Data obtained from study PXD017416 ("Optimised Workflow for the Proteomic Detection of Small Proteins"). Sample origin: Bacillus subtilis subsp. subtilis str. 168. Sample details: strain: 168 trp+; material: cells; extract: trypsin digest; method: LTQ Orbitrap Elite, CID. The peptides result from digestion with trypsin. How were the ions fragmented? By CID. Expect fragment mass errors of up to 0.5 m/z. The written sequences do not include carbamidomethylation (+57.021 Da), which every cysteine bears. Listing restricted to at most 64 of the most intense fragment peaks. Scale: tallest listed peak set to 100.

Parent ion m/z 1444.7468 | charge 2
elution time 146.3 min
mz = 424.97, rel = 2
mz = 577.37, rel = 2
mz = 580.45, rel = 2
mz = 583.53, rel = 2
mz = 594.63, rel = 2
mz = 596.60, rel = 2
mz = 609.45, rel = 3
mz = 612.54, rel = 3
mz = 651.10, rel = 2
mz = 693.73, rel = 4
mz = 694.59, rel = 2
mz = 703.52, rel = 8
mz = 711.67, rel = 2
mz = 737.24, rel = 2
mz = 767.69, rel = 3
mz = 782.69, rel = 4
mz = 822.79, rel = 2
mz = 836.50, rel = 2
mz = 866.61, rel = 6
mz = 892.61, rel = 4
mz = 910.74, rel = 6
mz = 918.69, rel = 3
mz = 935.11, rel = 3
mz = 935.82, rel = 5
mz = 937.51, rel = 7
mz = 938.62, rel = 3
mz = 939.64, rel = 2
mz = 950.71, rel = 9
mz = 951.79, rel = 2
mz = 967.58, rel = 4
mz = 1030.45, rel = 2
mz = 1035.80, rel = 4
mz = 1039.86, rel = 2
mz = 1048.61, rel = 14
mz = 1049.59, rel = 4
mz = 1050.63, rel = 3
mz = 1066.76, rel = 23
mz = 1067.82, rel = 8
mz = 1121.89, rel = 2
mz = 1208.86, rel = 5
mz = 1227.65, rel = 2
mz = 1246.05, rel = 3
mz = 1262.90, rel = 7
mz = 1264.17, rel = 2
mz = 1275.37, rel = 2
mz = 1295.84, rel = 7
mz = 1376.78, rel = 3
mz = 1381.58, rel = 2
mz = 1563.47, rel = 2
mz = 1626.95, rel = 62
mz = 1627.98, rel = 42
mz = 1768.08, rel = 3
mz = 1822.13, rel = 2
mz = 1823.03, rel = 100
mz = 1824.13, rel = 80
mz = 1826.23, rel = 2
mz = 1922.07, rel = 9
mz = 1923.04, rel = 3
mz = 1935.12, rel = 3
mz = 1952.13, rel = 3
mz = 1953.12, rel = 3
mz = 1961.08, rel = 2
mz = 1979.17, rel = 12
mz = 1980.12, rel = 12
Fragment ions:
594.63 b6-H2O
612.54 b6
693.73 b7-H2O
703.52 y5
711.67 b7
782.69 b8
866.61 y6
892.61 b9-H2O
910.74 b9
937.51 y7
938.62 y7+i
950.71 b10-NH3
951.79 b10-NH3+i
1048.61 b11-H2O
1049.59 b11-H2O+i
1050.63 y8
1066.76 b11
1067.82 b11+i
1121.89 y9
1208.86 y10
1246.05 b13-NH3
1262.90 b13
1295.84 y11
1626.95 y14
1627.98 y14+i
1768.08 b18
1822.13 b19-NH3
1823.03 y16
1824.13 y16+i
1922.07 y17
1923.04 y17+i
1952.13 b20
1953.12 b20+i
1961.08 y18-H2O
1979.17 y18
1980.12 y18+i
Peptide matches:
#1 QVISLAVAQGVPVPSFSSALAYYDSYR: near certain
Chemical formula: C133H202N32O40 | Theoretical neutral mass: 2887.4756 Da | Cleavages seen: 14 of 26 | Protein match: 6-phosphogluconate dehydrogenase, NADP(+)-dependent, decarboxylating (gndA, P80859) | Residues: 407-433 | Taxon: Bacillus subtilis | Observed mass: 2887.479 Da | Order not shown by the fragments: Q1-A6, P12-V13, P14-F16, Y23-R27